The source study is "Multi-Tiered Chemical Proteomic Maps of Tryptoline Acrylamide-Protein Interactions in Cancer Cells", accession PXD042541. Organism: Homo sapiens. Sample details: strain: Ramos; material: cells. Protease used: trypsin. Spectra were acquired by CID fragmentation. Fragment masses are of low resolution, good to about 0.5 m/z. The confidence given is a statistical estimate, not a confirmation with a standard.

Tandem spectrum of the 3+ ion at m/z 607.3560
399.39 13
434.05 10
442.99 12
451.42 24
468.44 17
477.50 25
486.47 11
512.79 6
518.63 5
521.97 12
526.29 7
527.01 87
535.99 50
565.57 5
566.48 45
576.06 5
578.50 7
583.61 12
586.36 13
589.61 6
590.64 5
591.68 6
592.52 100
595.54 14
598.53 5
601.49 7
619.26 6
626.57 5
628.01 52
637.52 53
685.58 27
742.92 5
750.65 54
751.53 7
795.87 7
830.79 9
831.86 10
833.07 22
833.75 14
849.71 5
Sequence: [TMTpro]-IAHGNSSVLADK[TMTpro]
Confidence in the match: very high
Could also be: none close
Modified residues: a TMTpro tag on the N-terminus and a TMTpro tag on K12; Molecular formula: C67[13C]14H136N18[15N]4O24; Calculated monoisotopic mass: 1819.0449 Da; Organism: Homo sapiens; Neutral mass: 1819.046 Da; Cleavage: one end was not made by the enzyme; Stretches of unproven order: I1-H3, G4-N5
Annotation: 399.39 (b5++), 434.05 (b6-H2O++), 442.99 (b6++), 451.42 (y1), 477.50 (b7-H2O++), 486.47 (b7++), 527.01 (b8-H2O++), 535.99 (b8++), 566.48 (y2), 583.61 (b9-H2O++), 592.52 (b9++), 626.57 (b3), 628.01 (b10++), 637.52 (y3), 685.58 (b11++), 750.65 (y4), 751.53 (y4 isotope), 849.71 (y5)